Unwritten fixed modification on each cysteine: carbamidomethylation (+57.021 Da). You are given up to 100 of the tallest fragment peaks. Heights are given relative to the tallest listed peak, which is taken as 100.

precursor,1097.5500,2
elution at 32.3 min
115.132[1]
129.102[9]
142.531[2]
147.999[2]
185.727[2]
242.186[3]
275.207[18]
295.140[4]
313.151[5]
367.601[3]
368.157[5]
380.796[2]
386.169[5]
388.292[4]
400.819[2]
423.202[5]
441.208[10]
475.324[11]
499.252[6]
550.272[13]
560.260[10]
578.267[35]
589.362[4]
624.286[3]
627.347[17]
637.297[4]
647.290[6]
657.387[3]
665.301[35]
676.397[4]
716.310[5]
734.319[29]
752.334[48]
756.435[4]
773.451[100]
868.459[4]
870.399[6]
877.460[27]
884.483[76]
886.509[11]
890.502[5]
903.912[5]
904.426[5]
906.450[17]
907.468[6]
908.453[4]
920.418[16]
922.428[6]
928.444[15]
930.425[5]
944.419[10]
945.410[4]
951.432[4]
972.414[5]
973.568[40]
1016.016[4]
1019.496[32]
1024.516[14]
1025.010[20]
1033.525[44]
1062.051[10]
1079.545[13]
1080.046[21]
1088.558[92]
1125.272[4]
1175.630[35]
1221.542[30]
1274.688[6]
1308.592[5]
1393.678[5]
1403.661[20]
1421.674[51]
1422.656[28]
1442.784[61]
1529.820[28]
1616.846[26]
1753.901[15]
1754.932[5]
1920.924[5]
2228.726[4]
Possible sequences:
- AGPSQHSSPAVSDSLPSNSLKK [90%]
Molecular formula: C92H152N28O34 | Precursor error: -7.8 ppm | Backbone bonds with an ion: 18 of 21 | Source protein: Dual specificity mitogen-activated protein kinase kinase 5 (MAP2K5, Q13163) | Species: Homo sapiens | Order taken from the database: P3-S4, P9-A10, S12-D13
Explained peaks:
773.45 → y_7
1088.56 → precursor-18(2+)
1442.78 → y_14
1421.67 → b_15
752.33 → b_8
1033.53 → y_20(2+)
973.57 → y_9
1175.63 → y_11
578.27 → b_6
665.30 → b_7
1019.50 → b_11
1221.54 → b_13
734.32 → b_8-18
1529.82 → y_15
877.46 → y_17(2+)
1616.85 → y_16
1025.01 → y_20-17(2+)
1403.66 → b_15-18
275.21 → y_2
627.35 → int PSNSLK
920.42 → b_10
1753.90 → y_17
1024.52 → b_21(2+)
550.27 → a_6
475.32 → y_4
560.26 → b_6-18
441.21 → b_5
1062.05 → y_21(2+)
129.10 → y_1-18
1274.69 → y_12
647.29 → b_7-18
499.25 → int PSNSL
903.91 → b_19(2+)
313.15 → b_4
1393.68 → a_15
386.17 → int PSNS
423.20 → b_5-18
1308.59 → b_14
388.29 → y_3
868.46 → y_17-18(2+)
295.14 → b_4-18
676.40 → y_6
589.36 → y_5
756.44 → y_7-17
242.19 → int LK

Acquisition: Origin (species): Homo sapiens. Digestion of the proteins employed trypsin. The data were collected using HCD fragmentation.